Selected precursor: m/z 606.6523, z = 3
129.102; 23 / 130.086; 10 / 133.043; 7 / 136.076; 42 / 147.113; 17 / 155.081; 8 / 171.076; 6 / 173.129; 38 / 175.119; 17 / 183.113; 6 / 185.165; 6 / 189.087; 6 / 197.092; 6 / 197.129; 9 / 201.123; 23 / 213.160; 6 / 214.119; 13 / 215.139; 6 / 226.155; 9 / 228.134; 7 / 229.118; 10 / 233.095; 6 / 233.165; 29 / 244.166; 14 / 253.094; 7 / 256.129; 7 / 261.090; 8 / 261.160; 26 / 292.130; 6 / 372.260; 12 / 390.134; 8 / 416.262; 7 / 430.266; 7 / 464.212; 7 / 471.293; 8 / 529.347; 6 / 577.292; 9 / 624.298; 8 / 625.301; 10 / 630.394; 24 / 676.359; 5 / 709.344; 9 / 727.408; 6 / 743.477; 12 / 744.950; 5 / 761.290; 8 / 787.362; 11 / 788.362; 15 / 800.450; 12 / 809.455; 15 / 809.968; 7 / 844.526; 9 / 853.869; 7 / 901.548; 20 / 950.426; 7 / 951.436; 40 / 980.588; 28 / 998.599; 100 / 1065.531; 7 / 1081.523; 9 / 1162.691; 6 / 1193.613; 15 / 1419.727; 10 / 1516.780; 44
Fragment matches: none
Plausible peptides: no peptide assigned
Precursor neutral mass: 1816.935 Da

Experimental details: The biological material was derived from Nematostella vectensis. Cleaved with trypsin. The instrument used was Q Exactive. Charge deconvolution was applied to those fragments whose charge was readable.